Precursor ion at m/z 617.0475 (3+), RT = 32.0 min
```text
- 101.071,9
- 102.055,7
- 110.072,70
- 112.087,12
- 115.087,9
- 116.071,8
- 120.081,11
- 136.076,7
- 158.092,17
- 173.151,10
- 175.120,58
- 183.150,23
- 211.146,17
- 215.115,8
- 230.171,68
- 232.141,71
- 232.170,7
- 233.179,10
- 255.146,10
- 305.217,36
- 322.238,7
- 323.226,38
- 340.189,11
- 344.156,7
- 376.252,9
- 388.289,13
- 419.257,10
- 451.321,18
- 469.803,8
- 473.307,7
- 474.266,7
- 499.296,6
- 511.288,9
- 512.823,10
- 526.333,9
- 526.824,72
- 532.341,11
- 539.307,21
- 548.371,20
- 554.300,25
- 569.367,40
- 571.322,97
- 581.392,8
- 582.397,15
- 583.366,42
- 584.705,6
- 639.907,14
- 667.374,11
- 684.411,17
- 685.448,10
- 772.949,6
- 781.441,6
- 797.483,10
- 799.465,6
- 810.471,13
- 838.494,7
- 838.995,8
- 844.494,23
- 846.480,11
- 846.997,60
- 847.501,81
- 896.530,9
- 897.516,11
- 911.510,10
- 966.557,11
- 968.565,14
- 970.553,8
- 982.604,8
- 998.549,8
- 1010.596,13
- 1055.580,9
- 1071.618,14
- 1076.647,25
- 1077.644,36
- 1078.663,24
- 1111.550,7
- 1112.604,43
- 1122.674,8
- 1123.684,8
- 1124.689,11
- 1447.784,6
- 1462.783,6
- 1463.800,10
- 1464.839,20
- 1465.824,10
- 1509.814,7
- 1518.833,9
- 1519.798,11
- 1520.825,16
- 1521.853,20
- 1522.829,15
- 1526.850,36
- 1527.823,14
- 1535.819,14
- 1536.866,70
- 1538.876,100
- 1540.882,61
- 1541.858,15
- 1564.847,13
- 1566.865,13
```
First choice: (tmtpro)-K(tmtpro)GGSNLIPLEGR - firm
Modified residues: a TMTpro tag on the N-terminus and a TMTpro tag on K1
Monoisotopic mass: 1848.1078 Da
Mass error: +6.9 ppm
Explained intensity: 29%
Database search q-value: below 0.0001
Peaks accounted for:
y_1	175.120
y_2	232.141
y_4	474.266
y_5	571.322
y_6	684.411
y_7	797.483
y_9	998.549
y_10	1055.580
y_11	1112.604
b_4++	469.803
b_5++	526.824
b_6++	583.366
b_7++	639.907
y_1-NH3	158.092
y_2-NH3	215.115
y_3-NH3	344.156
y_5-NH3	554.300
y_6-NH3	667.374
PLE internal	340.189
imm. E	102.055
imm. R-NH3	112.087
cleaved tag	305.217

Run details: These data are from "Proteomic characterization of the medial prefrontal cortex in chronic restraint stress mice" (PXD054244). Sample: Mus musculus. Experimental condition: material: medial prefrontal cortex. Digestion of the proteins employed trypsin. Measured on Orbitrap Fusion Lumos.